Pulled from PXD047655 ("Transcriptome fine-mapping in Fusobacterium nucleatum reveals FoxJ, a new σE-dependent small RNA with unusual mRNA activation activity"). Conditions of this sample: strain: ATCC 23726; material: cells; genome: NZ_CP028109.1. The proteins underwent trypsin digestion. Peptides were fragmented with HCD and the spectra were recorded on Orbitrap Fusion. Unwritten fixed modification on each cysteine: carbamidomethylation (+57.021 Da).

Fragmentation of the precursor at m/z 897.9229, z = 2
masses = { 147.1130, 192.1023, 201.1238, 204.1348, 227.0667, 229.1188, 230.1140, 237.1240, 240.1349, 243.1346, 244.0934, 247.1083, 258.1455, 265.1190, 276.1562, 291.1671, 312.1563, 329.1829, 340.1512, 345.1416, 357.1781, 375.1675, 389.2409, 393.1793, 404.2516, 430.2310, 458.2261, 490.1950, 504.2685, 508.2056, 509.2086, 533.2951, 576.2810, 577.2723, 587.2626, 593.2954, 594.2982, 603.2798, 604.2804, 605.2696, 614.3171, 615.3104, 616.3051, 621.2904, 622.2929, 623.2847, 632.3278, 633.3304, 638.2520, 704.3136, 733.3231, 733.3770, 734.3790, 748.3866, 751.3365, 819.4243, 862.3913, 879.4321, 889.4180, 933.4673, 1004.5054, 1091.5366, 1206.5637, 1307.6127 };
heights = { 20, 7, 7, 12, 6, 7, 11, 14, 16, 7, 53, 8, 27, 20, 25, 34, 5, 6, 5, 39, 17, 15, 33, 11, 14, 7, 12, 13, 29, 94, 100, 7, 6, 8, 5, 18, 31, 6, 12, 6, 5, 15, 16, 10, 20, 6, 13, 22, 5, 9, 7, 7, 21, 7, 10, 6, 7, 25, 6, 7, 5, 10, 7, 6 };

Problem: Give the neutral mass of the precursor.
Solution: M = (m/z − 1.00728) × 2 = 1793.831 Da.

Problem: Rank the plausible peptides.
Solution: KEETTDSANANTEISGK
Probability correct: 0.99
Competing matches: -

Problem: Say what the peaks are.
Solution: y1 (147.11); y2 (204.13); b2-H2O (240.13); b2 (258.15); y3 (291.17); internal NTE (345.14); y4 (404.25); internal NTEI (458.23); y5 (533.30); b6 (704.31); y7 (748.39); y8 (819.42); prec-NH3^2 (889.42); y9 (933.47); y10 (1004.51); y11 (1091.54); y12 (1206.56); y13 (1307.61)

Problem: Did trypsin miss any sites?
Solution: 1, namely after K1.